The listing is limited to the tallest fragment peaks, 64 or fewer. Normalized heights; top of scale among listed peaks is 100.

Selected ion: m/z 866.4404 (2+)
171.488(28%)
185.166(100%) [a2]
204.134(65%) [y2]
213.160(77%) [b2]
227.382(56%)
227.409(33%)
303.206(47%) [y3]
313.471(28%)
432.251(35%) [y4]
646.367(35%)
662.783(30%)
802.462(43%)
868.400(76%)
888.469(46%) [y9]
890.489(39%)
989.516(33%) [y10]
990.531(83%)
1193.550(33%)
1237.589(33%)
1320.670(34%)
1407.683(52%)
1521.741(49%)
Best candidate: IVNSDDVTSGVNVEVGK, probability 0.90
Chemical formula: C72H122N20O29; Theoretical neutral mass: 1730.8687 Da; Share of listed intensity explained: 38%; Bonds covered: 6 of 16; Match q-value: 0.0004; Protein's organism: Streptococcus pneumoniae; Stretches of unproven order: I1-V2, N3-V7, S9-V13, G16-K17

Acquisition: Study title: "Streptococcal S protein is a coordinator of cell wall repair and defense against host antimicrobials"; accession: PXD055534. The specimen is from Streptococcus pneumoniae D39. The study examines how the conserved streptococcal S protein (Ess) coordinates cell wall repair and modification in Streptococcus pneumoniae. Proteins interacting with the S protein were identified by GFP-Trap pull-down of a GFP-Ess fusion strain compared with a strain expressing GFP alone as a negative control, followed by LC-MS/MS. Conditions of this sample: strain: D39; material: cell lysate; medium: C+Y medium; time: exponential phase (OD600 0.2); extract: GFP-Trap pull-down. Digestion of the proteins employed trypsin. For these measurements the instrument was Orbitrap Exploris 480.